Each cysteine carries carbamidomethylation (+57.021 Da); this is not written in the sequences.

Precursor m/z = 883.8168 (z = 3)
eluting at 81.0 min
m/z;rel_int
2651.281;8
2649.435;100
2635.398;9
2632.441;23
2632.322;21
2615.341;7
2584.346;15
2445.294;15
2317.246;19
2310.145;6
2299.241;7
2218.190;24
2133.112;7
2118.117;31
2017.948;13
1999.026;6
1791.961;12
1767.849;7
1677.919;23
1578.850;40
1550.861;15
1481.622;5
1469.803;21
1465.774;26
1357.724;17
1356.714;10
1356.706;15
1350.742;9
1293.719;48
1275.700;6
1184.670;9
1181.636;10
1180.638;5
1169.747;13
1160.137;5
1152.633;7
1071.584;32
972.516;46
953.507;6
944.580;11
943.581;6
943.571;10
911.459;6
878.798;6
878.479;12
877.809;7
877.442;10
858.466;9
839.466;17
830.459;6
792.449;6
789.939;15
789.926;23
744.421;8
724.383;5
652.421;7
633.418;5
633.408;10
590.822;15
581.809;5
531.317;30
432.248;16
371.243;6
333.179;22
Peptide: TIRPAIQDN[+0.9840]GLIGDLVNNNVVVEGK
Confidence: 90%
PTMs: deamidation on N9
Molecular formula: C114H193N33O39
Error: +5.7 ppm
Intensity explained: 67%
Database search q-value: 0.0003
Fragment ions:
- y3, 333.179
- y4, 432.248
- y5, 531.317
- y7, 744.421
- y8, 858.466
- y9, 972.516
- y10, 1071.584
- y11, 1184.670
- y13, 1356.714
- y14, 1469.803
- b3, 371.243
- b6, 652.421
- b11, 1180.638
- b11++, 590.822
- b12, 1293.719
- b13, 1350.742
- b14, 1465.774
- b15, 1578.850
- b15++, 789.926
- b16, 1677.919
- b16++, 839.466
- b17, 1791.961
- b18++, 953.507
- b21, 2218.190
- b22, 2317.246
- b8-NH3, 878.479
- b11-H2O++, 581.809
- b12-H2O, 1275.700
- b14-H2O++, 724.383
- b16-H2O++, 830.459
- b22-H2O, 2299.241
- a15, 1550.861
- precursor-H2O+++, 877.809
- precursor, 2649.435

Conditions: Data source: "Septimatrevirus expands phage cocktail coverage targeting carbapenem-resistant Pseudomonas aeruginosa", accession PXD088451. The digest was prepared with trypsin. Measured on timsTOF HT.